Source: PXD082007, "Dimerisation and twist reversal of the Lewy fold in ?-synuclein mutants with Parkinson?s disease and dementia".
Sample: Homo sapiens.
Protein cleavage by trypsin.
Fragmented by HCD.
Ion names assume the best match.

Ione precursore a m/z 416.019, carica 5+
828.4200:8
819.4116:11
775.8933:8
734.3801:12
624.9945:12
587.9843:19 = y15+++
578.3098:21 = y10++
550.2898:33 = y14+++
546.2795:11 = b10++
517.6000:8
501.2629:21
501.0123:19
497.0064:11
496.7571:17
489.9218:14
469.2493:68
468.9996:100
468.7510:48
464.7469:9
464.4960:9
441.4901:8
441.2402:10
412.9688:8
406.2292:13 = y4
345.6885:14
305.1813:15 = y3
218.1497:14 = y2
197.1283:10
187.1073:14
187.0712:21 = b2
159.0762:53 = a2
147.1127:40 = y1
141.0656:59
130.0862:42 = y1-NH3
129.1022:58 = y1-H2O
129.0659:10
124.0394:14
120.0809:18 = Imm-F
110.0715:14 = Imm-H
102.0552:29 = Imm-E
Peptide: GEQIAREHGIRFFETSAK
Confidence in the match: 0.99
Other contenders: none
PTMs: none; Theoretical neutral mass: 2075.0548 Da; Share of listed intensity explained: 43%; Cleavages seen: 9 of 17; Source protein: Ras-related protein Rab-10 (RAB10, P61026); Precursor neutral mass: 2075.059 Da; Order not fixed by the main ion series: G1-E2, A5-H8, G9-I10, R11-E14